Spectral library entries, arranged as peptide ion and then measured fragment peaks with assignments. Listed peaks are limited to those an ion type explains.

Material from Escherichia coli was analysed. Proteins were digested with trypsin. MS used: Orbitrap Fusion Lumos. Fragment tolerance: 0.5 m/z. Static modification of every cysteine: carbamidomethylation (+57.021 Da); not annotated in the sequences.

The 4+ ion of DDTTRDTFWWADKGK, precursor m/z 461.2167
159.09	100	immonium W
187.09	22	y2-NH3
203.07	16	a2
204.17	19	y2
231.04	12	b2
314.16	15	b3-H2O or y3-H2O
332.29	17	y3
433.27	9	b4
447.27	15	y4
518.27	26	y5
704.33	17	b6 or y6
Reliability: 99%